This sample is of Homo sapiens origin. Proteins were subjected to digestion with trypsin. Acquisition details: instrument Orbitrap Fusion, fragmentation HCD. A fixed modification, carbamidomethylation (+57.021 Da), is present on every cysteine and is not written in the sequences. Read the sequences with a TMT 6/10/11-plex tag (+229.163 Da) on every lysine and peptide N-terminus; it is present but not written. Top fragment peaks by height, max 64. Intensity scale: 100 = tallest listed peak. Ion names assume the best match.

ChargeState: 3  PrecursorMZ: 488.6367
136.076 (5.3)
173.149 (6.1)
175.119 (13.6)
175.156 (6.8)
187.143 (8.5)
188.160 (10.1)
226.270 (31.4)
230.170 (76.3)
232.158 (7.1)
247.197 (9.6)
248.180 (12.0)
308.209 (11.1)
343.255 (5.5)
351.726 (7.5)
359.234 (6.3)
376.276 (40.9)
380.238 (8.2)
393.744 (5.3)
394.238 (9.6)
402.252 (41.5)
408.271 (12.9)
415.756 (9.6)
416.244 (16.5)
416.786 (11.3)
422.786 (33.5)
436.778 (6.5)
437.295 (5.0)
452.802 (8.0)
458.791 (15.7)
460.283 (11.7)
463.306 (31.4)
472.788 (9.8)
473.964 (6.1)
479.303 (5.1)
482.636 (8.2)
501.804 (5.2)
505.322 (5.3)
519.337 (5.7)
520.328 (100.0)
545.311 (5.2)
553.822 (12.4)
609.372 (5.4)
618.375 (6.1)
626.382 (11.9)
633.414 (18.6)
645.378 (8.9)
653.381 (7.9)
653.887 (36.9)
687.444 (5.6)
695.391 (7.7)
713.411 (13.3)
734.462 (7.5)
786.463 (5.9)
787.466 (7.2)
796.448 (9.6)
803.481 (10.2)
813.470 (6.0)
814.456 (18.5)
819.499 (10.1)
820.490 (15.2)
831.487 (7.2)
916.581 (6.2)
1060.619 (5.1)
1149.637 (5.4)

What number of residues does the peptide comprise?
Its length is 10 residues.

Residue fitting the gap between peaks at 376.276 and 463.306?
The residue matching the gap of 87.030 is serine (S), residue mass 87.032.

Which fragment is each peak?
376.28 y1, 463.31 y2, 232.16 y2++, 520.33 y3, 633.41 y4, 734.46 y5, 831.49 b6, 416.24 b6++, 472.79 b7++, 308.21 y4-H2O++, 803.48 y6-H2O, 402.25 y6-H2O++, 1060.62 y9-H2O, 626.38 b4-NH3, 713.41 b5-NH3, 813.47 b6-H2O, 814.46 b6-NH3, 482.64 parent-H2O+++, 230.17 whole tag

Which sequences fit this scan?
RLGSSTLGSK
Confidence: near certain

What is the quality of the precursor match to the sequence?
From the calculated m/z, 488.6364, an error of +0.6 ppm follows.

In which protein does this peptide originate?
CLIP-associating protein 1 (CLASP1, Q7Z460), residues 277 to 286.

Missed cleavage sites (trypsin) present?
1, namely after R1.

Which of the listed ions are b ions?
b6 and b7.